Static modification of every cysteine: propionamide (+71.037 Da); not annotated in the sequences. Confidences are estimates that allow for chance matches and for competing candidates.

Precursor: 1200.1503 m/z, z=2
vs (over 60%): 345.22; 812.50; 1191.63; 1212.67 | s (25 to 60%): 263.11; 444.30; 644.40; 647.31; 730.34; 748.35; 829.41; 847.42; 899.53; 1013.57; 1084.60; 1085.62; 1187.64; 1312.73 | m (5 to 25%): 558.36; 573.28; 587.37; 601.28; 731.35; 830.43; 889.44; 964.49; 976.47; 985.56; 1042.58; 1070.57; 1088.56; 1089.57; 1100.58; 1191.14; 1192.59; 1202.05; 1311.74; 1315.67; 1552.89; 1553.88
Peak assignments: y3 +GLR 345.22 | y4 +V 444.30 | y6 +SL 644.40 | y8 +PA 812.50 | y9 +S 899.53 | y10 +N 1013.57 | y11 +A 1084.60 | y12 +Q 1212.67 | y13 +V 1311.74 | y15 +QL 1552.89 | y20^2 1042.58 | b6 601.28 | b7 +F 748.35 | b8 +V 847.42 | b10 +QL 1088.56 | b11 +V 1187.64 | b12 +Q 1315.67 | b7-H2O 730.34 | b8-H2O 829.41 | b10-H2O 1070.57 | prec-H2O^2 1191.14 | prec-NH3^2 1191.63 | b10 M+1 1089.57 | y13 M+1 1312.73 | y15 M+1 1553.88
Shortlist:
  SIDN[+0.9840]GIFVQLVQANSPASLVGLR (fairly confident, 90%)
Monoisotopic mass: 2398.2856 Da
Bonds covered: 13 of 22
Protein: Syntenin-1 (SDCBP, O00560)
Neutral mass: 2398.286 Da
Stretches of unproven order: S1-D3, N4-I6, Q9-L10, P16-A17, S18-L19, G21-R23

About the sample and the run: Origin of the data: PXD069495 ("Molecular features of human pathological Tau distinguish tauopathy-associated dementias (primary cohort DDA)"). Origin (species): Homo sapiens. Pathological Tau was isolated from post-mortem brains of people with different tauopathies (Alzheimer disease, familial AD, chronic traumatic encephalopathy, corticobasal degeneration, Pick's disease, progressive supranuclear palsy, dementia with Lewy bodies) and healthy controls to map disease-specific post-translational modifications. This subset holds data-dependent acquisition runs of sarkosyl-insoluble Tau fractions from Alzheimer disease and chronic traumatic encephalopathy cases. The sample: material: cerebral cortex; clinical group: chronic traumatic encephalopathy; extract: sarkosyl-insoluble fraction. Peptides were produced with trypsin as the protease. Note that the instrument was timsTOF Pro.